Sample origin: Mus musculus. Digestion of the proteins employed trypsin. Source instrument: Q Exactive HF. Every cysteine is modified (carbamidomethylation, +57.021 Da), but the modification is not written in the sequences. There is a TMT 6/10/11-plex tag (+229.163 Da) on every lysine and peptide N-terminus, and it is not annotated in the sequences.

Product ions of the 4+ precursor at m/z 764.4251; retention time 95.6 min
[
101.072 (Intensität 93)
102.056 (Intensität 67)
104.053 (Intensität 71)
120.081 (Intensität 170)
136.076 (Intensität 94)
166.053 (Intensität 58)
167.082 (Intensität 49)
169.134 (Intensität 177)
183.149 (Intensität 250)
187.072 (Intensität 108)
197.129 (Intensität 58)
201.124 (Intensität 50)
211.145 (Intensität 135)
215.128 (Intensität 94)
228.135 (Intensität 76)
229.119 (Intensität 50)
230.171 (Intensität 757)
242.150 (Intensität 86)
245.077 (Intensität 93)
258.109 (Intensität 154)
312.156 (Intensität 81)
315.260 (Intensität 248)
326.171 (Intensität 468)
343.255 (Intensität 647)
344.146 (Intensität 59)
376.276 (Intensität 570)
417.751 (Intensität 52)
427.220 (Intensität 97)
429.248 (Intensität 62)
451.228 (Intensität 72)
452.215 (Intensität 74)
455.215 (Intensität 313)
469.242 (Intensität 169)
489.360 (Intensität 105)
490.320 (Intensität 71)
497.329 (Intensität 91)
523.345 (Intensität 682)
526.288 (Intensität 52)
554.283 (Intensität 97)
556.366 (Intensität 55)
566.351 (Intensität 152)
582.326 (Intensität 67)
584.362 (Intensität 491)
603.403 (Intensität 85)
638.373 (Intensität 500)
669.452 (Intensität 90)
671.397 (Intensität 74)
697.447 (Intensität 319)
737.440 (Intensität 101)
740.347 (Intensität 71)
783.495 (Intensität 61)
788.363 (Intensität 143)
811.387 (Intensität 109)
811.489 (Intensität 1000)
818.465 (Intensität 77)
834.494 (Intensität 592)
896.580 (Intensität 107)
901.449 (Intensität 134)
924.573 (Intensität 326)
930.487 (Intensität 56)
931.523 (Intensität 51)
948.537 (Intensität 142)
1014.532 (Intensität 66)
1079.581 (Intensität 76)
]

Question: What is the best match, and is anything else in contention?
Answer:
#1 IPGSINIPLDEVGEALQMNPVDFK, probability 99%

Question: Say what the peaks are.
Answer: Imm-Q 101.072, Imm-E 102.056, Imm-M 104.053, Imm-F 120.081, int PV-CO 169.134, int IP-CO 183.149, int GE 187.072, int PV 197.129, int SI 201.124, int IP 211.145, int IN 228.135, int LD 229.119, cleaved tag 230.171, int LQ 242.150, int DE 245.077, int GEA 258.109, int PVD 312.156, a1 315.260, int PLD 326.171, b1 343.255, int DEV 344.146, y1 376.276, y5++ 417.751, int PLDE 455.215, int PGSIN 469.242, b3 497.329, y2 523.345, int PLDEV 554.283, a4 556.366, b4-H2O 566.351, int PGSINI 582.326, b4 584.362, y3 638.373, a5 669.452, b5 697.447, y4 737.440, a6 783.495, b6 811.489, y5 834.494, a7 896.580, b7 924.573, y6 948.537, y7 1079.581

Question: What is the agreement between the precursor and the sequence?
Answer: The mass error is +6.5 ppm, as the calculated m/z is 764.4201.

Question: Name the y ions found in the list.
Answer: y1, y2, y3, y4, y5, y6 and y7.

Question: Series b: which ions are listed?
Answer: b1, b3, b4, b5, b6 and b7.

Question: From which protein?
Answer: Thiosulfate sulfurtransferase/rhodanese-like domain-containing protein 3 (Tstd3, Q9D0B5), residues 73 to 96.